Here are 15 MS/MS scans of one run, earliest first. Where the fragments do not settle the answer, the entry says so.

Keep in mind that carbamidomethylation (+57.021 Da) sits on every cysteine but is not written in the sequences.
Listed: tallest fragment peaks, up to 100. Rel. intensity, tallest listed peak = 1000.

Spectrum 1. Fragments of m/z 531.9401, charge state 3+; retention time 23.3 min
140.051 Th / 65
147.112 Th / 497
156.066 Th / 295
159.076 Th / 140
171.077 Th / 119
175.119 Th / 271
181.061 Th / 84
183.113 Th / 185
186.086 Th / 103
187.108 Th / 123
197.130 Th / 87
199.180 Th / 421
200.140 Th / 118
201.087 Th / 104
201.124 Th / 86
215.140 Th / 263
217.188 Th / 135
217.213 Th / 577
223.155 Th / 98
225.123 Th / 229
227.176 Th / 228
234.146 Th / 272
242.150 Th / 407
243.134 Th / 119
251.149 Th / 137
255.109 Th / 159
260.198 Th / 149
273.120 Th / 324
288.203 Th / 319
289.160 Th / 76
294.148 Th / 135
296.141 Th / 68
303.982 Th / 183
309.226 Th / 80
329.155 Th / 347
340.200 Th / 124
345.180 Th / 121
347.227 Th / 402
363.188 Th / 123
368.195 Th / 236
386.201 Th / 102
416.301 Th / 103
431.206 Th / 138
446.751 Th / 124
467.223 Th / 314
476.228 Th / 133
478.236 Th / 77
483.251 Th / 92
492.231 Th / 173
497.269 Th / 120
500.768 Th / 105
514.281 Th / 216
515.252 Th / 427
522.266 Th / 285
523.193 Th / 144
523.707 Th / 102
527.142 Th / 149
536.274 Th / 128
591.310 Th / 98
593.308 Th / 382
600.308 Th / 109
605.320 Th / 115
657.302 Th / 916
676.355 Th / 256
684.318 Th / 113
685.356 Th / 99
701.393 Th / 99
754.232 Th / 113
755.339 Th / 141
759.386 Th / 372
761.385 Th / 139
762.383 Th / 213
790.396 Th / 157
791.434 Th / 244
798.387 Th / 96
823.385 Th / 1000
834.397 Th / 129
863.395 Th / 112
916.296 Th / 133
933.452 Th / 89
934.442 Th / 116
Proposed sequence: LILHGTSSQPEHM[Oxidation]K, 0.90
Precursor error: +0.2 ppm; Bonds covered: 5 of 13; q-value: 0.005; From protein: Neuroendocrine convertase 1 (PCSK1, Q9GLR1)
Peaks accounted for: 147.11 -> y1 | 199.18 -> a2 | 227.18 -> b2 | 294.15 -> y2 | 329.16 -> y5²⁺ | 431.21 -> y3 | 657.30 -> y5 | 684.32 -> y12²⁺ | 791.43 -> b8-H2O
Another precursor seems to contribute: LQM[Oxidation]AIEESK [z=2] - 234.15 -> y2 | 242.15 -> b2 | 363.19 -> y3 | 492.23 -> y4 | 676.36 -> y6 | 823.39 -> y7

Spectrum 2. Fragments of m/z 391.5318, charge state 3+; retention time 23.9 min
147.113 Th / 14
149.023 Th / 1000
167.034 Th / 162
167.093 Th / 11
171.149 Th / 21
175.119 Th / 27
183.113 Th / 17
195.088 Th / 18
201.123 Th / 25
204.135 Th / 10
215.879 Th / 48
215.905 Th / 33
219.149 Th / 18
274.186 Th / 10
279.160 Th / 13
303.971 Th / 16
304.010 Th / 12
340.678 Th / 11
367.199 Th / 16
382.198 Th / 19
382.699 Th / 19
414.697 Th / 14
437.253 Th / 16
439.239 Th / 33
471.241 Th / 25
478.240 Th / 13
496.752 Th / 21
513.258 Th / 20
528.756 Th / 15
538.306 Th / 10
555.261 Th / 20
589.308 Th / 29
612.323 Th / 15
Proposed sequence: VFANEVNSHR, 0.90
Precursor error: +0.1 ppm; Bonds covered: 3 of 9; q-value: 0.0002; From protein: Dystonin (DST, A0AAA9SCC2)
Peaks accounted for: 175.12 -> y1 | 219.15 -> a2 | 513.26 -> y4 | 528.76 -> y9-NH3²⁺ | 612.32 -> y5

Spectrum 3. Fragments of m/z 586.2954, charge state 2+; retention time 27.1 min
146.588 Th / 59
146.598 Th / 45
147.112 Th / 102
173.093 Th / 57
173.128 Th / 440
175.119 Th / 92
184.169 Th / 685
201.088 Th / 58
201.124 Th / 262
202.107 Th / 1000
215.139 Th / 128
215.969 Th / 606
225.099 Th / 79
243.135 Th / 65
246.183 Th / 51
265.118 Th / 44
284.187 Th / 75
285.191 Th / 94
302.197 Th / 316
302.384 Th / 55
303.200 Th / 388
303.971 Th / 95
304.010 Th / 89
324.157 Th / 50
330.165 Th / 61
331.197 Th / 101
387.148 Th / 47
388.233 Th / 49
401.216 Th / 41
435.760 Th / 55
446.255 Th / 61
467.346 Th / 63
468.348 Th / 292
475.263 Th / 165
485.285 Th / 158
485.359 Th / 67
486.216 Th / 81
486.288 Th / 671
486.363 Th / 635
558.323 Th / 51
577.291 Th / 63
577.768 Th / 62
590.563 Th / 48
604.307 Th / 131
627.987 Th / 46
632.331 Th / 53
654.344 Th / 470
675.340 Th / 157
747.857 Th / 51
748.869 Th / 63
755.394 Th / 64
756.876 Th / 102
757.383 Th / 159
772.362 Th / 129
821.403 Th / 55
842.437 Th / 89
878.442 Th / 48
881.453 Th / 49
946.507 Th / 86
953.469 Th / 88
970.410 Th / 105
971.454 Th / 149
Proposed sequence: SLESTPPEPSK, 0.99
Precursor error: -0.5 ppm; Bonds covered: 6 of 10; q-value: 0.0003; From protein: Protein SON (SON, F1MYN8)
Peaks accounted for: 147.11 -> y1 | 173.13 -> a2 | 201.12 -> b2 | 330.17 -> b3 | 331.20 -> y3 | 577.29 -> prec-H2O²⁺ | 654.34 -> y6 | 755.39 -> y7 | 953.47 -> y9-H2O | 971.45 -> y9
Another precursor seems to contribute: LEQARGPEAQAESAAAR [z=3] - 175.12 -> y1 | 243.14 -> b2 | 388.23 -> y4 | 475.26 -> y5 | 604.31 -> y6 | 675.34 -> y7

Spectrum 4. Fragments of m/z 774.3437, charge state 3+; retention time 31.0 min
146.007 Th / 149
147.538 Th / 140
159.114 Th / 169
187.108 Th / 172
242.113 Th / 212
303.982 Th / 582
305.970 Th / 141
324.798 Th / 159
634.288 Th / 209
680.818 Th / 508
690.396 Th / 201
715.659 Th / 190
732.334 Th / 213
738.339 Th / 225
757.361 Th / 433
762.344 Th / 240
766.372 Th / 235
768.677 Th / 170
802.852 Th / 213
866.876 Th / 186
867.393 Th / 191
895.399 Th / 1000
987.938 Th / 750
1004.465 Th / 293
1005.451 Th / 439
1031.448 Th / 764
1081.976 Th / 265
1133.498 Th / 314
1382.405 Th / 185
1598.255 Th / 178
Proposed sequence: GTTSGQGQEDSRADQAANEWGR, 0.90
Precursor error: +1.2 ppm; Bonds covered: 9 of 21; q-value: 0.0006
Peaks accounted for: 242.11 -> b3-H2O | 680.82 -> y12²⁺ | 732.33 -> y6 | 738.34 -> y13²⁺ | 768.68 -> prec-NH3³⁺ | 802.85 -> y14²⁺ | 866.88 -> y15²⁺ | 895.40 -> y16²⁺ | 987.94 -> y18²⁺ | 1031.45 -> y19²⁺ | 1081.98 -> y20²⁺

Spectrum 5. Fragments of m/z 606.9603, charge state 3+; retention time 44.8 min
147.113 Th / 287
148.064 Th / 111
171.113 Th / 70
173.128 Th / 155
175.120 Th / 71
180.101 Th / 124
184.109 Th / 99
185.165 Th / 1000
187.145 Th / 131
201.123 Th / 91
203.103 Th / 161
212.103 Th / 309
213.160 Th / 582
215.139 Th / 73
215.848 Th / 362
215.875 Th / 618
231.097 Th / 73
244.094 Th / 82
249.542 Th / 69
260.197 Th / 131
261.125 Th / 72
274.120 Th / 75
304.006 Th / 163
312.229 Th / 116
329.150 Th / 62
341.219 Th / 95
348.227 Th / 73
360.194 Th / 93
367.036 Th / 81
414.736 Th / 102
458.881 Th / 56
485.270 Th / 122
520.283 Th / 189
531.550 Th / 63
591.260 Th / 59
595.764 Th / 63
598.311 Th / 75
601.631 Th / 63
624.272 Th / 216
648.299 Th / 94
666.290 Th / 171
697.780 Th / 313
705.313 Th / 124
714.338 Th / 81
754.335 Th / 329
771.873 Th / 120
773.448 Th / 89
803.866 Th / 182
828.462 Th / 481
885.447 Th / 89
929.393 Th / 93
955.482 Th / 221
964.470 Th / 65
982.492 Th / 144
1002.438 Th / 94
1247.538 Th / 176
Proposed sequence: VIVLM[Oxidation]GSTSDLNHCEK, 0.90
Precursor error: -3.4 ppm; Bonds covered: 7 of 15; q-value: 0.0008; From protein: Phosphoribosylaminoimidazole carboxylase (PAICS, F1MN04)
Peaks accounted for: 147.11 -> y1 | 185.17 -> a2 | 213.16 -> b2 | 312.23 -> b3 | 360.19 -> int. VLM[Oxidation] | 595.76 -> y10²⁺ | 624.27 -> y11²⁺ | 697.78 -> y12²⁺ | 754.34 -> y13²⁺ | 803.87 -> y14²⁺ | 1002.44 -> y8 | 1247.54 -> y11

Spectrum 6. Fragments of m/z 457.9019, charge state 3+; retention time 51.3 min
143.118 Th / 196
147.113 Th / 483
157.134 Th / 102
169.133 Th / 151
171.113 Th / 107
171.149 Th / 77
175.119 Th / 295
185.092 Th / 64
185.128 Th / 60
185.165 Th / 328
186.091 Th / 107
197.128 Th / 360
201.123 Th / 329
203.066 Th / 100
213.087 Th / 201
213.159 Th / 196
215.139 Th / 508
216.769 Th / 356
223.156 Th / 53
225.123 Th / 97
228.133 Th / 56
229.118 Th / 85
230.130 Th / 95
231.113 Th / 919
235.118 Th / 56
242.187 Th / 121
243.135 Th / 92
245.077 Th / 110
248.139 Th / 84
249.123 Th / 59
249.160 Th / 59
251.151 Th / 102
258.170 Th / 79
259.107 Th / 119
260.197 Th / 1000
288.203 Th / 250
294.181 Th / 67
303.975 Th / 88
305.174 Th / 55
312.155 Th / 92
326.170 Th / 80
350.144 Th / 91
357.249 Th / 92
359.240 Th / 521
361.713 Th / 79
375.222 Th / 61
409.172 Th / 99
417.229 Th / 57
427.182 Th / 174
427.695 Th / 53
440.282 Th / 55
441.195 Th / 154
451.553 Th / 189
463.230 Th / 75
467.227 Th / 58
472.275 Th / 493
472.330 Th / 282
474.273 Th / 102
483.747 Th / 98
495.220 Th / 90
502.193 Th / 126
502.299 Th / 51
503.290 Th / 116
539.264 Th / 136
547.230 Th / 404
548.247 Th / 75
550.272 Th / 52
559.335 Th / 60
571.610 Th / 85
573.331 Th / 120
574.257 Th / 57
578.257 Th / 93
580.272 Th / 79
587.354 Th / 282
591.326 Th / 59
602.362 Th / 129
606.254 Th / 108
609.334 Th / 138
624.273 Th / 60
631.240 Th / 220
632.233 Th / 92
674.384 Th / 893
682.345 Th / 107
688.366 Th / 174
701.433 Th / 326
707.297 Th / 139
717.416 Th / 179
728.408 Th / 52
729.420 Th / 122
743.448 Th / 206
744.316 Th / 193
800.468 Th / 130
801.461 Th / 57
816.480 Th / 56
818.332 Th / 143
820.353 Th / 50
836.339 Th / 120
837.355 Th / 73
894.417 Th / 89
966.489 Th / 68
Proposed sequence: [Gln->pyro-Glu]-QLKQQLEDMQK, 0.35
Peaks accounted for: 147.11 -> y1 | 197.13 -> a2 | 225.12 -> b2 | 305.17 -> b5²⁺ | 361.71 -> b6²⁺ | 417.23 -> b7-H2O²⁺ | 483.75 -> b8²⁺ | 591.33 -> b5-H2O | 609.33 -> b5 | 966.49 -> b8

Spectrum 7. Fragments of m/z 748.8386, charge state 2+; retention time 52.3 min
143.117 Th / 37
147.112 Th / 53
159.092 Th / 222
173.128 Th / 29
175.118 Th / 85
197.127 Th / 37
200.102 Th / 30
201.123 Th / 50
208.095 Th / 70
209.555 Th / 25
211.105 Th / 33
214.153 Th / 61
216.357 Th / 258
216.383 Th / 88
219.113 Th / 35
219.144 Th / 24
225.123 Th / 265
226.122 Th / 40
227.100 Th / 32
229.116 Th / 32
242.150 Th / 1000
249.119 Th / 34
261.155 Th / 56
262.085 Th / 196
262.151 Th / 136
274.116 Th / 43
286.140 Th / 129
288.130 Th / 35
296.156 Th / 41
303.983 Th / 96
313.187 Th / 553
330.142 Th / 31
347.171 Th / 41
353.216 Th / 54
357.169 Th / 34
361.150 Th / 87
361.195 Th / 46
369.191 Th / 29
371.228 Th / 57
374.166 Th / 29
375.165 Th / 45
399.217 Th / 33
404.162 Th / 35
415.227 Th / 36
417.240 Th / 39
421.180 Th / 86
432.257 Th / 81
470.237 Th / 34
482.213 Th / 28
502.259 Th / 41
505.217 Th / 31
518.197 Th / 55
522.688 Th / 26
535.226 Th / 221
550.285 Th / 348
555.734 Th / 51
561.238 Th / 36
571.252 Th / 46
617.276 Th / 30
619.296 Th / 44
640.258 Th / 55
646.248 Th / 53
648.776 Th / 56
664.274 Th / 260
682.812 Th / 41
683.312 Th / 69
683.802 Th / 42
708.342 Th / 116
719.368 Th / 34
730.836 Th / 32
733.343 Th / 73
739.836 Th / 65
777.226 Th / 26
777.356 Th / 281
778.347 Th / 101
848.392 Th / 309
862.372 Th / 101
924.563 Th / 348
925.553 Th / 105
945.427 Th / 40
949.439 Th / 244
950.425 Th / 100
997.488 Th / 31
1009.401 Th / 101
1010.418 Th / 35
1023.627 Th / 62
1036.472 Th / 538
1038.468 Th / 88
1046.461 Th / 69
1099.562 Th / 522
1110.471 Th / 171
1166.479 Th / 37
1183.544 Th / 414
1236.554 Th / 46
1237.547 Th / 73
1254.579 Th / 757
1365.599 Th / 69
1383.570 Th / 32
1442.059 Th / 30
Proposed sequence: ISWTM[Oxidation]ENSDLER, 0.90
Precursor error: +0.9 ppm; Bonds covered: 9 of 11; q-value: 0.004; From protein: Phytanoyl-CoA hydroxylase-interacting protein (PHYHIP, Q0VD34)
Peaks accounted for: 159.09 -> immonium W | 173.13 -> a2 | 175.12 -> y1 | 201.12 -> b2 | 369.19 -> b3-H2O | 417.24 -> y3 | 470.24 -> b4-H2O | 505.22 -> y8²⁺ | 555.73 -> y9²⁺ | 617.28 -> b5-H2O | 619.30 -> y5 | 640.26 -> y10-NH3²⁺ | 648.78 -> y10²⁺ | 733.34 -> y6 | 739.84 -> prec-H2O²⁺ | 862.37 -> y7 | 945.43 -> y8-CH4SO | 1009.40 -> y8 | 1046.46 -> y9-CH4SO | 1110.47 -> y9 | 1365.60 -> y11-H2O | 1383.57 -> y11

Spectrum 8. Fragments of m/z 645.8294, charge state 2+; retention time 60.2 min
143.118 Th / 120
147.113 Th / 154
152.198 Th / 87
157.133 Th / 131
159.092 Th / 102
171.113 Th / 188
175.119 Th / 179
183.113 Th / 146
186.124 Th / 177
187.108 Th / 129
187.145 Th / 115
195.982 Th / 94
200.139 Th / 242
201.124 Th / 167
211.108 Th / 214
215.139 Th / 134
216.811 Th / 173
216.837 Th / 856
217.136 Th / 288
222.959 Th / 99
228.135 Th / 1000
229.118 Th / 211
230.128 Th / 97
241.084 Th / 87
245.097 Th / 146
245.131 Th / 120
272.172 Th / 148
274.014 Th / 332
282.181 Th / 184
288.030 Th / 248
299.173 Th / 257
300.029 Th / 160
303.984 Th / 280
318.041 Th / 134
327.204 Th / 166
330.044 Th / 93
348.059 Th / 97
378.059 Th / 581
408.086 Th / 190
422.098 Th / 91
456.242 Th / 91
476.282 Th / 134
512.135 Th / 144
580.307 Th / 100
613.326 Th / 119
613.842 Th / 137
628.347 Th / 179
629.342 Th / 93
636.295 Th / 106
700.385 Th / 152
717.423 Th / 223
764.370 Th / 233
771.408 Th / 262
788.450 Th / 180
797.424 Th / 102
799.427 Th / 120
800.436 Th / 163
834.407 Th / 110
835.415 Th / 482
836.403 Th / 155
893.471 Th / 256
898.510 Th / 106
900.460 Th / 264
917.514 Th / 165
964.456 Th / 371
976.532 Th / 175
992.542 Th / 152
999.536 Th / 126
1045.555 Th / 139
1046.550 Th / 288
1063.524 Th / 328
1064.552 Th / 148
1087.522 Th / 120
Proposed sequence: LNVEAANWM[Oxidation]VK, 0.99
Precursor error: +0.3 ppm; Bonds covered: 5 of 10; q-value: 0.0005; From protein: Phosphatidylinositol-glycan-specific phospholipase D (GPLD1, P80109)
Peaks accounted for: 147.11 -> y1 | 159.09 -> immonium W | 200.14 -> a2 | 211.11 -> b2-NH3 | 228.14 -> b2 | 327.20 -> b3 | 456.24 -> b4 | 580.31 -> b6-H2O | 629.34 -> y5-CH4SO | 764.37 -> y6 | 835.42 -> y7 | 900.46 -> y8-CH4SO | 964.46 -> y8 | 1063.52 -> y9

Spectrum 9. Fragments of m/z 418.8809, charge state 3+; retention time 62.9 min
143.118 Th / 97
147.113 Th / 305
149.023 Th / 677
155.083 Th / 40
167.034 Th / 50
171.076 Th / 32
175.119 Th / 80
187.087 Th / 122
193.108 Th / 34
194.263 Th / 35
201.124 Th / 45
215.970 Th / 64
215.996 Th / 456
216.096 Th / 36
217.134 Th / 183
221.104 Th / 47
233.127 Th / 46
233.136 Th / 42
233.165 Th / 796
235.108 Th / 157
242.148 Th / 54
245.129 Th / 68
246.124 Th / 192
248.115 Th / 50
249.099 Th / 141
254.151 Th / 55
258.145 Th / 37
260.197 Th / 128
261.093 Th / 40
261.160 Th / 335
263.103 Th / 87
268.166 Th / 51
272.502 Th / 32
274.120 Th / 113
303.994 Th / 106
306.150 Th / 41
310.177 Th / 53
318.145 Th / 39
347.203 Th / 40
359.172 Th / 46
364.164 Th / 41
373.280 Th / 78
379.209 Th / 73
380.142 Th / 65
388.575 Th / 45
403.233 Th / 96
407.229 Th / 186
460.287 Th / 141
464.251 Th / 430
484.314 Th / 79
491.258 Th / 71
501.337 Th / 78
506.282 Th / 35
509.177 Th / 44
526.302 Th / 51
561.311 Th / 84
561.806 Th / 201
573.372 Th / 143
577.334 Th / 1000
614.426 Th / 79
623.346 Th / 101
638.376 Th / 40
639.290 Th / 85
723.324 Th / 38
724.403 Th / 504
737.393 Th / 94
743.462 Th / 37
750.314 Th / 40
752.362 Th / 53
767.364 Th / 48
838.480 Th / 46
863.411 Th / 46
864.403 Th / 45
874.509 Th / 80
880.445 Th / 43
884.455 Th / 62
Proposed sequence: SWPFNPHEIK, 0.90
Precursor error: +1.2 ppm; Bonds covered: 7 of 9; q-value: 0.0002; From protein: RNASET2 protein (RNASET2, Q0III8)
Peaks accounted for: 147.11 -> y1 | 246.12 -> a2 | 260.20 -> y2 | 274.12 -> b2 | 491.26 -> y8²⁺ | 526.30 -> y4 | 623.35 -> y5 | 737.39 -> y6 | 884.46 -> y7

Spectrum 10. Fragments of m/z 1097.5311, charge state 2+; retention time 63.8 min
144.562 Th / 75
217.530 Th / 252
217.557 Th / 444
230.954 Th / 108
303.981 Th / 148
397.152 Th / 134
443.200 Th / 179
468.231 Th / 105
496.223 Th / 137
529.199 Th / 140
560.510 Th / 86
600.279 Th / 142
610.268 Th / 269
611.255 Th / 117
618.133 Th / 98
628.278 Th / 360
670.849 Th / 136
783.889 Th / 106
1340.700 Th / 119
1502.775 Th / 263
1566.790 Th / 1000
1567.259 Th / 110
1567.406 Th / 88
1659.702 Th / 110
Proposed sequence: DQGPMVPEPVDQGPM[Oxidation]VSAPVK, 0.60
Peaks accounted for: 529.20 -> b5 | 600.28 -> a6 | 610.27 -> b6-H2O | 611.26 -> b6-NH3 | 628.28 -> b6 | 670.85 -> y13²⁺ | 783.89 -> y15²⁺ | 1340.70 -> y13 | 1566.79 -> y15

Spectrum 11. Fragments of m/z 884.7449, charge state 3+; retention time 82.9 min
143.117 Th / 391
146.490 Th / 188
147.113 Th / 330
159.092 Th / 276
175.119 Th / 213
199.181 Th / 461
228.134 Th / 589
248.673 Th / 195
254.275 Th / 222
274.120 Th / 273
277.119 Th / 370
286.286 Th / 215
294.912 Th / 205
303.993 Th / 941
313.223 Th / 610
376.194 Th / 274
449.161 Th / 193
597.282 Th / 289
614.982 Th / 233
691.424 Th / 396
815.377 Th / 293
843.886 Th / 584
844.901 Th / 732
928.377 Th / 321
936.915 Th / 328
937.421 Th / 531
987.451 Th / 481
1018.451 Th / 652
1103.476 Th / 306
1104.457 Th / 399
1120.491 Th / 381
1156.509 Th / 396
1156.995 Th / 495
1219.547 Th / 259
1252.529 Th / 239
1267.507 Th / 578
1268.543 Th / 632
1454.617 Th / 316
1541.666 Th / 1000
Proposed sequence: IGGIFEYADGPNAQVM[Oxidation]NAEEHAFR, 0.90
Precursor error: +2.0 ppm; Bonds covered: 9 of 23; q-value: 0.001; From protein: Glutamate receptor (GRIK3, F1MCM2)
Peaks accounted for: 143.12 -> a2 | 175.12 -> y1 | 228.13 -> b3 | 376.19 -> y3-NH3 | 815.38 -> y14²⁺ | 843.89 -> y15²⁺ | 936.92 -> y17²⁺ | 937.42 -> y17²⁺ 13C | 1018.45 -> y18²⁺ | 1120.49 -> y9 | 1156.51 -> y20²⁺ | 1219.55 -> y10

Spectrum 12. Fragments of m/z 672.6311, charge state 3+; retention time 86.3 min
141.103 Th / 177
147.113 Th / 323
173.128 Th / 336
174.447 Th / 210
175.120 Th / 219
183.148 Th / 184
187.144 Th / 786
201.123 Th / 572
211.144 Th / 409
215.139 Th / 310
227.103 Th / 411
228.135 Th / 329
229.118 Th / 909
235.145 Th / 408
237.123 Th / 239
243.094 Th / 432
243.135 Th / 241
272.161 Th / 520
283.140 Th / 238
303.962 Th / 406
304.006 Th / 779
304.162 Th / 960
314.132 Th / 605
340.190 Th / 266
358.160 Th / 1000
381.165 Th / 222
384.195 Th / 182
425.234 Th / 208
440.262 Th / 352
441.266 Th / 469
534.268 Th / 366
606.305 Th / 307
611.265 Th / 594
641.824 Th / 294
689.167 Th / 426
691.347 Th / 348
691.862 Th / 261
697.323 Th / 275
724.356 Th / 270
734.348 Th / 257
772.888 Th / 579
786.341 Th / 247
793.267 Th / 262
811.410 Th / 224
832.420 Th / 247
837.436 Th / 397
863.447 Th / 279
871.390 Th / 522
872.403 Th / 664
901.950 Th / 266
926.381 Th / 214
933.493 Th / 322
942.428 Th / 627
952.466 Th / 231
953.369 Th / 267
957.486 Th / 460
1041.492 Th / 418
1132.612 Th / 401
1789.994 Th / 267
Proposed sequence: M[Oxidation]EDTEPFSPELLSAM[Oxidation]MR, 0.50; M[Oxidation]EDTEPFSPELLSAMM[Oxidation]R, 0.40
The site of the modification is ambiguous.
From protein: Guanine nucleotide-binding protein G(o) subunit alpha (GNAO1, P08239)
Peaks accounted for, taking the likeliest candidate: 175.12 -> y1 | 227.10 -> y3²⁺ | 611.27 -> y5 | 724.36 -> y6 | 837.44 -> y7 | 953.37 -> b8

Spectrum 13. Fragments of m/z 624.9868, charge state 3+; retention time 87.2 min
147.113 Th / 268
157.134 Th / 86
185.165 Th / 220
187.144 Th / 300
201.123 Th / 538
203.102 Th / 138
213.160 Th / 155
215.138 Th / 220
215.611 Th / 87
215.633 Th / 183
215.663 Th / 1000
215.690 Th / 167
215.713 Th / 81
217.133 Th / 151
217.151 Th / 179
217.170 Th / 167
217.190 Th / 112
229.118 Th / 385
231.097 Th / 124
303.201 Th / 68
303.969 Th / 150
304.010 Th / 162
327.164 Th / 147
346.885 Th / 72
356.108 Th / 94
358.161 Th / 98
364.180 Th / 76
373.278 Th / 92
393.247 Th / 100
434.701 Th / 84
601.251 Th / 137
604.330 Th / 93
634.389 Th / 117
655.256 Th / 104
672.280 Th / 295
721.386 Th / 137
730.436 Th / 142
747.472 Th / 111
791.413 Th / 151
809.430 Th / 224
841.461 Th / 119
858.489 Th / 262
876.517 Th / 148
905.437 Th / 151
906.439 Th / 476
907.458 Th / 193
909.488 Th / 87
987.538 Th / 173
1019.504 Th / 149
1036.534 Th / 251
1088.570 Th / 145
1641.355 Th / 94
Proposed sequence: QEDEVAITEQDLELIK, 0.99
Precursor error: +1.2 ppm; Bonds covered: 8 of 15; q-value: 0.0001; From protein: Syntaxin-12 (STX12, A7MAZ2)
Peaks accounted for: 147.11 -> y1 | 187.14 -> y3²⁺ | 356.11 -> b3-NH3 | 358.16 -> int. DLE | 373.28 -> y3 | 601.25 -> b5 | 655.26 -> b6-NH3 | 672.28 -> b6 | 730.44 -> y6 | 841.46 -> y7-NH3 | 858.49 -> y7 | 987.54 -> y8 | 1088.57 -> y9

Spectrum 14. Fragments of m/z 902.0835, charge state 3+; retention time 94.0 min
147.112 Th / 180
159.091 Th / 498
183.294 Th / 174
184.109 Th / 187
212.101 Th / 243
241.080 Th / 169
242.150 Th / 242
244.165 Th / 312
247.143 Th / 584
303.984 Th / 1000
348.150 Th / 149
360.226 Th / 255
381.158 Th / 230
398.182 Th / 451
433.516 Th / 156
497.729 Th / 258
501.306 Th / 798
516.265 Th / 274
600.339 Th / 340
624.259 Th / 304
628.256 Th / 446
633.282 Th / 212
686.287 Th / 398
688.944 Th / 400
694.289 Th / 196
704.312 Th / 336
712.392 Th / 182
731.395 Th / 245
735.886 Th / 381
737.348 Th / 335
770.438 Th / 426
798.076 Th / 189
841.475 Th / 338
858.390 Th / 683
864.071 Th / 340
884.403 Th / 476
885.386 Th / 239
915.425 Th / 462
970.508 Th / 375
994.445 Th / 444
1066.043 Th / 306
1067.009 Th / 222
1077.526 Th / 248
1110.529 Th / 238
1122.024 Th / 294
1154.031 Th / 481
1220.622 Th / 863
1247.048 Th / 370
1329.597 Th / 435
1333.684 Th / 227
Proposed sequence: NPWSMDENLM[Oxidation]HISYEAGILENPK, 0.50; NPWSM[Oxidation]DENLMHISYEAGILENPK, 0.50
The site of the modification is ambiguous.
From protein: Argininosuccinate synthase (ASS1, P14568)
Peaks accounted for, taking the likeliest candidate: 147.11 -> y1 | 159.09 -> immonium W | 184.11 -> a2 | 212.10 -> b2 | 242.15 -> int. AGI | 244.17 -> y2 | 381.16 -> b3-NH3 | 398.18 -> b3 | 600.34 -> y5 | 686.29 -> b11²⁺ | 735.89 -> y13²⁺ | 770.44 -> y7 | 841.48 -> y8 | 864.07 -> y22³⁺ | 970.51 -> y9 | 1110.53 -> y19²⁺ | 1154.03 -> y20²⁺ | 1220.62 -> y11 | 1333.68 -> y12

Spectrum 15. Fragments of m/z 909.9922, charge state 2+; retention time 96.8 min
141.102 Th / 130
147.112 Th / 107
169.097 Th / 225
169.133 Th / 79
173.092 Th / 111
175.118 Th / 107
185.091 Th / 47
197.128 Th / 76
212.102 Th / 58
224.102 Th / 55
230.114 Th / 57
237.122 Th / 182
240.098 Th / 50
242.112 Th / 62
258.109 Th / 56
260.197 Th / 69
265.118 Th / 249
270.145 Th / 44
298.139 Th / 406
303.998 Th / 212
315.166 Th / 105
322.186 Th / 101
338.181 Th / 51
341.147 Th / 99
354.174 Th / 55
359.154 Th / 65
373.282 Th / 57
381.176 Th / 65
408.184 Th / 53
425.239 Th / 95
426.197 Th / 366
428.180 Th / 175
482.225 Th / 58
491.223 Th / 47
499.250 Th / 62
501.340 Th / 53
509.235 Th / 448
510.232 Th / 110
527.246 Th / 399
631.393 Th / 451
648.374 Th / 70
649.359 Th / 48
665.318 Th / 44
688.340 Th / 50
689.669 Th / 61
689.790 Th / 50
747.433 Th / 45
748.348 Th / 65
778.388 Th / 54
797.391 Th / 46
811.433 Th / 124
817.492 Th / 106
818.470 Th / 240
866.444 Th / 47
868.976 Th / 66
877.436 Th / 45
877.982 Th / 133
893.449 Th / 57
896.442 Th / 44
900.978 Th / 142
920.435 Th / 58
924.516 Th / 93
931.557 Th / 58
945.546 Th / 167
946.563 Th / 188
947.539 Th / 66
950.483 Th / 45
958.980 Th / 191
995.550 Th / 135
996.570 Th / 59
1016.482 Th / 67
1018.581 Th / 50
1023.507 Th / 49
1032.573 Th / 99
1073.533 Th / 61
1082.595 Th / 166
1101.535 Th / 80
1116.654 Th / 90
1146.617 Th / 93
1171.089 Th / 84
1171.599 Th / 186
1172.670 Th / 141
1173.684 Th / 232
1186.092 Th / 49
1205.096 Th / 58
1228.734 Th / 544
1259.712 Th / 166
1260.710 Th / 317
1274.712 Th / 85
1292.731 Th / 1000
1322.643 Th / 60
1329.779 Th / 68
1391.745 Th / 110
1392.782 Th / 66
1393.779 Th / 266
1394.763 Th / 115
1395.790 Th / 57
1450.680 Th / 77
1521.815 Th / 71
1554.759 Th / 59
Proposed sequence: PAEQTPLSALYM[Oxidation]GALIK, 0.90
Precursor error: +5.6 ppm; Bonds covered: 13 of 16
Peaks accounted for: 141.10 -> a2 | 147.11 -> y1 | 169.10 -> b2 | 260.20 -> y2 | 270.15 -> a3 | 298.14 -> b3 | 341.15 -> int. EQT-H2O | 359.15 -> int. EQT | 373.28 -> y3 | 408.18 -> b4-H2O | 426.20 -> b4 | 499.25 -> a5 | 501.34 -> y5 | 509.24 -> b5-H2O | 527.25 -> b5 | 648.37 -> y6 | 811.43 -> y7 | 877.44 -> b9-H2O | 877.98 -> prec-CH4SO²⁺ | 900.98 -> prec-H2O²⁺ | 924.52 -> y8 | 931.56 -> y9-CH4SO | 995.55 -> y9 | 1082.60 -> y10 | 1171.60 -> b11 | 1228.73 -> y12-CH4SO | 1274.71 -> y12-H2O | 1292.73 -> y12 | 1329.78 -> y13-CH4SO | 1393.78 -> y13 | 1521.82 -> y14

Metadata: The biological source of the sample is Bos taurus. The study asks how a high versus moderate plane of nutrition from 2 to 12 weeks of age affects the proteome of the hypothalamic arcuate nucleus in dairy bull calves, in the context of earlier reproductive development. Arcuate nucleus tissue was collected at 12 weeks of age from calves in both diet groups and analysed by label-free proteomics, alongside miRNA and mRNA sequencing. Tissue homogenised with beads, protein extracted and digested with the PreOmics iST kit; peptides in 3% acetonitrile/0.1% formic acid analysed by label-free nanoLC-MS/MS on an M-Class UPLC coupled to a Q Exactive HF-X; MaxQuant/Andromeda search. The digestion used trypsin. Fragmentation type: HCD.